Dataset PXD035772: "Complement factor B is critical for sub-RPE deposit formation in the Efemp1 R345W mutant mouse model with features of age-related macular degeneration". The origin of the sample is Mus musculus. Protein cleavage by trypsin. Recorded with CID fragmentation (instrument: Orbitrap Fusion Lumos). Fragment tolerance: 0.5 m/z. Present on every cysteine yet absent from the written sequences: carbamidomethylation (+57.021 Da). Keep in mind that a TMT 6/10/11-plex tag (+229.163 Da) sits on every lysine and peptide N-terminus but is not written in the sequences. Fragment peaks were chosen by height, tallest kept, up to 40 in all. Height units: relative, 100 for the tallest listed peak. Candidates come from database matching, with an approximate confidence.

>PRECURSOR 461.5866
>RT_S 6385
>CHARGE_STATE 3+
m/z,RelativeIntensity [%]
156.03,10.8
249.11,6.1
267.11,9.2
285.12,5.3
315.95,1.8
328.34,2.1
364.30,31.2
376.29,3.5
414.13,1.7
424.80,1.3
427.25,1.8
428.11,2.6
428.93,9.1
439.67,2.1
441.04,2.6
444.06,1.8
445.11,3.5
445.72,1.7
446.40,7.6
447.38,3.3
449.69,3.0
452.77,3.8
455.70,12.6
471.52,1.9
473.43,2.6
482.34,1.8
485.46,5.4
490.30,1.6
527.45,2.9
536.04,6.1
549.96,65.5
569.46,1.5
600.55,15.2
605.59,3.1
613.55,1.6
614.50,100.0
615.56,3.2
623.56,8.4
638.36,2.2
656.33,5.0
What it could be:
1) RILDEIEEH: near certain, 99%
Mods: only the fixed ones
Elemental formula: C57[13C]4H100N15[15N]O20
Precursor mass error: -1.8 ppm
Matched intensity: 72%
Bonds covered: 5 of 8
Taxon: Mus musculus
Cleavage: one end was not made by the enzyme
Order taken from the database: R1-D4
Fragment assignments: {"156.03": "y1", "267.11": "y2-H2O", "285.12": "y2", "364.30": "b4^2", "428.93": "b5^2", "455.70": "prec-H2O^3", "485.46": "b6^2", "527.45": "y4", "549.96": "b7^2", "614.50": "b8^2", "656.33": "y5"}